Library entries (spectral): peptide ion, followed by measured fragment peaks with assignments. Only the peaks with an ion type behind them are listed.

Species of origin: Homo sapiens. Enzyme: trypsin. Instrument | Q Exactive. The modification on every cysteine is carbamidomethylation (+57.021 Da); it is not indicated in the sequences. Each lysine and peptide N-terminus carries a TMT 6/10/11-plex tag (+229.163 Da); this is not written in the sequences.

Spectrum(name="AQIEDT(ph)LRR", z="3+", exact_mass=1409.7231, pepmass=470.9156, msms=[(112.087,14.6,"imm R-17"),(157.108,5.1,"y1-18"),(158.092,6.5,"y1-17"),(166.113,4.3,"y2^2+"),(175.119,62.8,"y1"),(222.655,8.2,"y3^2+"),(230.170,37.5,"tag ion"),(264.173,23.7,"y4-98^2+"),(270.191,2.7,"internal LR"),(273.212,13.3,"a1"),(301.207,46.4,"b1"),(314.192,12.8,"y2-17"),(321.687,12.1,"y5-98^2+"),(331.218,5.8,"y2"),(401.270,16.0,"a2"),(427.277,6.9,"y3-17"),(429.265,100.0,"b2"),(438.255,9.8,"precursor-98^3+"),(506.780,5.6,"y8-98^2+"),(514.354,14.2,"a3"),(525.325,4.2,"b3-17"),(527.339,5.7,"y4-98"),(542.349,19.1,"b3"),(642.367,4.8,"y5-98"),(671.391,10.5,"b4"),(786.416,11.7,"b5")])
Conf.: almost certain

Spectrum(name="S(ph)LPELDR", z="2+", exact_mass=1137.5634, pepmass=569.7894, msms=[(112.087,12.0,"imm R-17"),(158.092,17.8,"y1-17"),(175.118,100.0,"y1"),(230.169,73.9,"tag ion"),(273.118,8.4,"y2-17"),(340.185,7.5,"internal LPE"),(386.202,5.0,"y3-17"),(397.166,8.6,"b1"),(403.229,16.2,"y3"),(412.274,28.9,"b2-98"),(455.213,9.6,"internal PELD"),(520.799,26.6,"precursor-98^2+"),(612.296,10.9,"y5-17"),(629.324,22.0,"y5"),(638.368,11.3,"b4-98"),(736.348,5.2,"b4"),(742.407,5.9,"y6")])
Conf.: almost certain

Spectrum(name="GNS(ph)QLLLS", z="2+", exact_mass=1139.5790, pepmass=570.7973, msms=[(201.122,3.1,"y2-18"),(219.133,2.3,"y2"),(230.169,34.1,"tag ion"),(287.191,2.9,"b1"),(373.238,5.3,"a2"),(401.234,10.9,"b2"),(470.254,23.5,"b3-98"),(598.313,100.0,"b4-98"),(696.288,3.6,"b4"),(711.397,23.7,"b5-98"),(781.381,12.7,"a5"),(809.373,16.8,"b5"),(824.482,5.3,"b6-98")])
Conf.: almost certain

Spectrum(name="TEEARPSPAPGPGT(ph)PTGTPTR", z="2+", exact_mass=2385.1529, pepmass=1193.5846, msms=[(112.087,10.4,"imm R-17"),(158.092,6.8,"y1-17"),(175.119,32.4,"y1"),(230.170,24.9,"tag ion"),(259.140,9.9,"y2-17"),(331.218,9.8,"b1"),(356.192,36.1,"y3-17"),(373.219,31.6,"y3"),(432.266,5.7,"a2"),(457.240,4.4,"y4-17"),(460.260,22.8,"b2"),(474.267,8.0,"y4"),(531.289,9.0,"y5"),(561.308,6.2,"a3"),(589.303,25.6,"b3"),(632.340,6.0,"y6"),(660.340,14.4,"b4"),(711.377,14.1,"y7-18"),(712.369,6.6,"y7-17"),(729.388,100.0,"y7"),(780.406,4.8,"b14-98^2+"),(780.906,6.0,"b14-98^2+ isotope"),(799.412,23.8,"b5-17"),(812.423,5.9,"y8-98"),(816.441,18.2,"b5"),(850.449,6.4,"y18-98^2+"),(907.963,4.7,"b17-98^2+"),(914.970,5.1,"y19-98^2+"),(915.469,7.0,"y19-98^2+ isotope"),(966.494,5.9,"y10-98"),(983.504,6.9,"b7-17"),(1120.572,11.8,"y12-98"),(1121.578,12.0,"y12-98 isotope"),(1140.624,15.7,"a9"),(1144.593,33.8,"precursor-98^2+"),(1151.589,12.0,"b9-17"),(1168.616,5.9,"b9"),(1169.616,5.9,"b9 isotope"),(1288.674,5.3,"y14-98"),(1289.667,7.2,"y14-98 isotope"),(1322.687,4.4,"b11"),(1323.696,5.6,"b11 isotope"),(1472.751,13.1,"y16-98"),(1473.748,18.6,"y16-98 isotope"),(1559.794,18.4,"b14-98"),(1560.806,26.3,"b14-98 isotope")])
Conf.: almost certain